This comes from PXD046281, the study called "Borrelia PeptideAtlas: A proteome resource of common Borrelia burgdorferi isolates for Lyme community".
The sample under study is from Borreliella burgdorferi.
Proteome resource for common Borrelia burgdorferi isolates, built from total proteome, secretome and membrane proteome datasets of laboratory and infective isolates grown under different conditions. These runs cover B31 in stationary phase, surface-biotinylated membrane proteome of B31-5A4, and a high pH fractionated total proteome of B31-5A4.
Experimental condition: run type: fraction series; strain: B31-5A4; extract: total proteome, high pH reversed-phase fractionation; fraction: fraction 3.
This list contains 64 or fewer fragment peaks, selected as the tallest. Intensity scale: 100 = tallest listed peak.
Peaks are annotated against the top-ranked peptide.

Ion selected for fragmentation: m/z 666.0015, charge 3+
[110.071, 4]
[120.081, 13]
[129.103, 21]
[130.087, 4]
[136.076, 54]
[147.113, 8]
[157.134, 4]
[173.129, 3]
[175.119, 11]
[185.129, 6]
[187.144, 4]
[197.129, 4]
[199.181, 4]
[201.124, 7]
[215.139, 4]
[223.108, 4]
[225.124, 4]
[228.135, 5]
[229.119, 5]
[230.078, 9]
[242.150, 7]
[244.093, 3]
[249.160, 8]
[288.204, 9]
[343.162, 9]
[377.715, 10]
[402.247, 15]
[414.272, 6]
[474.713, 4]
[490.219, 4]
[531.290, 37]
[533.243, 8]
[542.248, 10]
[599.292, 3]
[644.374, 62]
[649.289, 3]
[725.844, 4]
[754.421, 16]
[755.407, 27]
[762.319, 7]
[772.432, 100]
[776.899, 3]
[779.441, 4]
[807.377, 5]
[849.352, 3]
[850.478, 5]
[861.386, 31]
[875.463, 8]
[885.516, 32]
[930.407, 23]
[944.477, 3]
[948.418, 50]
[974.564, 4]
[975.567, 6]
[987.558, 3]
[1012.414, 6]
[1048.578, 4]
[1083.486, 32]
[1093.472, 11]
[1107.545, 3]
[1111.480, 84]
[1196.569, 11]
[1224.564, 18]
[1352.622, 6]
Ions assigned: 772.432 y6, 1111.480 b9, 644.374 y5, 136.076 imm Y, 948.418 b8, 531.290 y4, 885.516 y7, 1083.486 a9, 861.386 b7, 755.407 y6-NH3, 930.407 b8-H2O, 1224.564 b10, 754.421 y6-H2O, 402.247 y3, 120.081 imm F, 1196.569 a10, 175.119 y1, 1093.472 b9-H2O, 377.715 y6-H2O(2+), 288.204 y2, 533.243 NRDF internal, 242.150 IQ internal, 1352.622 b11, 228.135 NL internal, 474.713 b8(2+), 1048.578 y8, 599.292 b5, 244.093 EN internal
Candidate sequences:
- VNNRDFN(+0.98)SYIQLENLR: 0.90
Modified residues: deamidation on N7; Mass error: +0.8 ppm; Explained intensity: 77%; Cleavages seen: 10 of 15; Neutral mass: 1994.983 Da; Stretches of unproven order: V1-D5, F6-N7